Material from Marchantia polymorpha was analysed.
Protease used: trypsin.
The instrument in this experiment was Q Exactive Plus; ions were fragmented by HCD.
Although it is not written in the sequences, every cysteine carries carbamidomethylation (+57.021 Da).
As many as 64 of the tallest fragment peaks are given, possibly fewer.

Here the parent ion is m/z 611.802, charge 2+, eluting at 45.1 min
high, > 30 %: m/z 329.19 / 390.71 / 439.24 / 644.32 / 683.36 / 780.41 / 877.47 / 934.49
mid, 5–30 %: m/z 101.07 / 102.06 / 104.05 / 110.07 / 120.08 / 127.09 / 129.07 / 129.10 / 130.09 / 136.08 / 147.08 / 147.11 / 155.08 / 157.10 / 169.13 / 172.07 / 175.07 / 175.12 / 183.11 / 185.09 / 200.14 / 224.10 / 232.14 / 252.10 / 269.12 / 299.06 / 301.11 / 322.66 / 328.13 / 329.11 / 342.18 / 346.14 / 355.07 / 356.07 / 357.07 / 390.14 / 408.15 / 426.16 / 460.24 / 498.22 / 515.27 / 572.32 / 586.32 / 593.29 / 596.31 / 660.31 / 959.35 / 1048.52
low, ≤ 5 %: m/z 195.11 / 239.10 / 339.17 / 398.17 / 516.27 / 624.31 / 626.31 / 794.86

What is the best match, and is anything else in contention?
SSNGPPPAWPGR
Assignment confidence: secure, 99%

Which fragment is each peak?
y8++ 439.24 | y7 780.41 | y3 329.19 | y6 683.36 | y8 877.47 | y7++ 390.71 | y9 934.49 | y1 175.12 | b4 346.14 | y4 515.27 | y6++ 342.18 | internal-GP-CO 127.09 | y2 232.14 | internal-NGP 269.12 | internal-GP 155.08 | b2 175.07 | internal-NG 172.07 | a2 147.08 | b5-NH3 426.16 | b4-NH3 329.11 | b4-H2O 328.13 | internal-PP 195.11

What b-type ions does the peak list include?
b2 and b4.

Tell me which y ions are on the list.
y1, y2, y3, y4, y6, y7, y8 and y9.

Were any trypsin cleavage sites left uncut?
Missed cleavages: none.

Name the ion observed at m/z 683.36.
The peak at m/z 683.36 is assigned to y6, which represents the last 6 residues (PAWPGR), charge 1+.